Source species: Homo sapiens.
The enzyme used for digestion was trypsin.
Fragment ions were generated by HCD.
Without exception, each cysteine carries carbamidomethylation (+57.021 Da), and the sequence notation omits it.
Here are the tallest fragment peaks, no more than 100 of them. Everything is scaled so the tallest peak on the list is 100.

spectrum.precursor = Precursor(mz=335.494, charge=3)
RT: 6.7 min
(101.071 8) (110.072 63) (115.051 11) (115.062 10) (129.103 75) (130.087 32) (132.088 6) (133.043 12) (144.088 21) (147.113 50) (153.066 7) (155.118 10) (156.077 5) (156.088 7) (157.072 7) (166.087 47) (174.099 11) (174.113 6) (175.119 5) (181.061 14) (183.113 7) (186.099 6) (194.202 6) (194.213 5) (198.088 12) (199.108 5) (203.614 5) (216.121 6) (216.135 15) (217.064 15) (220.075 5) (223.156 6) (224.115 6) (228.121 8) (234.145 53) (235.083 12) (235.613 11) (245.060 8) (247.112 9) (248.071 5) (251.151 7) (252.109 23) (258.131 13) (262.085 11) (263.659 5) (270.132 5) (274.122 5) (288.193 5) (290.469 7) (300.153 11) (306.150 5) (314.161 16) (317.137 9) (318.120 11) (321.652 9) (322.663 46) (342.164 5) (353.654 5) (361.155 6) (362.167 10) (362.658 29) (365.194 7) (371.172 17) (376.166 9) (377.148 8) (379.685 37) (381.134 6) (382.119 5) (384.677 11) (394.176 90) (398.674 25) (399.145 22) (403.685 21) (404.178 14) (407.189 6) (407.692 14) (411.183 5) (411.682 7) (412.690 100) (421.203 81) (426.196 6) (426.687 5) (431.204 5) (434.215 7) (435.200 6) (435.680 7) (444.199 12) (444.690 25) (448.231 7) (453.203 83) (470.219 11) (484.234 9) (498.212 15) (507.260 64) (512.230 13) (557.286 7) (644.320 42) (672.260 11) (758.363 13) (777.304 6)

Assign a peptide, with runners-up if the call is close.
VM[Oxidation]NHICSK (0.99)

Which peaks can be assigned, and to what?
147.113  y(1)+
234.145  y(2)+
394.176  y(3)+
507.260  y(4)+
644.320  y(5)+
322.663  y(5)++
758.363  y(6)+
379.685  y(6)++
453.203  y(7)++
247.112  b(2)+
361.155  b(3)+
498.212  b(4)+
306.150  b(5)++
129.103  y(1)-H2O+
130.087  y(1)-NH3+
216.135  y(2)-H2O+
376.166  y(3)-H2O+
377.148  y(3)-NH3+
371.172  y(6)-NH3++
421.203  y(7)-CH4SO++
444.199  y(7)-H2O++
444.690  y(7)-NH3++
183.113  b(2)-CH4SO+
434.215  b(4)-CH4SO+
470.219  a(4)+
314.161  prec-CH4SO+++
220.075  int CS-CO
223.156  int HI-CO
224.115  int NH-CO
248.071  int CS
251.151  int HI
252.109  int NH
262.085  int M[Oxidation]N
274.122  int IC
365.194  int NHI
399.145  int M[Oxidation]NH
411.183  int HIC
512.230  int M[Oxidation]NHI
110.072  Imm-H
133.043  Imm-C(cam)